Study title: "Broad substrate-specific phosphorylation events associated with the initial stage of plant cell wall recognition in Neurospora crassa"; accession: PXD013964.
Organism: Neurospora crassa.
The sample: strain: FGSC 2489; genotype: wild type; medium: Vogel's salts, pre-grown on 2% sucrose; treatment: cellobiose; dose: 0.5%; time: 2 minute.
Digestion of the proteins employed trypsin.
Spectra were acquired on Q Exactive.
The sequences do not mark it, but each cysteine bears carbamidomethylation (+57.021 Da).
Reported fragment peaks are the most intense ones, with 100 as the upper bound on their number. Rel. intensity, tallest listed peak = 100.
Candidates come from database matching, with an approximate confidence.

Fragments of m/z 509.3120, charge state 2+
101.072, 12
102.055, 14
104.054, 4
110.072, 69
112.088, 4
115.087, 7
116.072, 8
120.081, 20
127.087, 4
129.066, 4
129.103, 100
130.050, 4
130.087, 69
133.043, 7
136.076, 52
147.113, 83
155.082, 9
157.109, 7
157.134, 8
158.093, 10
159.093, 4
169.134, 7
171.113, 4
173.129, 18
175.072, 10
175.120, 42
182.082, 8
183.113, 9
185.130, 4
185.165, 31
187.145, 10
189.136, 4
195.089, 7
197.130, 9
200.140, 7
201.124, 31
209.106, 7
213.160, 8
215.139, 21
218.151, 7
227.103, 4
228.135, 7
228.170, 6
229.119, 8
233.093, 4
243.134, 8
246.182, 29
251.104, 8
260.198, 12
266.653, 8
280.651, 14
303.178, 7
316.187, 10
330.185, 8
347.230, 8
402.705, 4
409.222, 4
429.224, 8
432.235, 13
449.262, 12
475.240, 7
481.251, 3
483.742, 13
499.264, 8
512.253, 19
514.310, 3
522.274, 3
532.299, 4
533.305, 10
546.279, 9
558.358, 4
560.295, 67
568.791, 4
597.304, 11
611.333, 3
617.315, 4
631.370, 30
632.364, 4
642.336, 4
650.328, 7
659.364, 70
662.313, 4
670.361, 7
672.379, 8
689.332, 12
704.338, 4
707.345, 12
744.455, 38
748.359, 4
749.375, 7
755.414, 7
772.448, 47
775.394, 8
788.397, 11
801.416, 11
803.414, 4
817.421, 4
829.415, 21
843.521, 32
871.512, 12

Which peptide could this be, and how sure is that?
RFQQVIVK
Est. probability: 98%

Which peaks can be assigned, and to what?
129.103,y1-H2O
147.113,y1
659.364,b5
130.087,y1-NH3
560.295,b4
772.448,b6
744.455,a6
843.521,a7
631.370,a5
246.182,y2
120.081,imm F
280.651,b4++
432.235,b3
871.512,b7
101.072,imm Q
330.185,b5++
755.414,b6-NH3
228.170,y2-H2O
642.336,b5-NH3
532.299,a4
112.088,imm R-NH3

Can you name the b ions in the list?
b3, b4, b5, b6 and b7.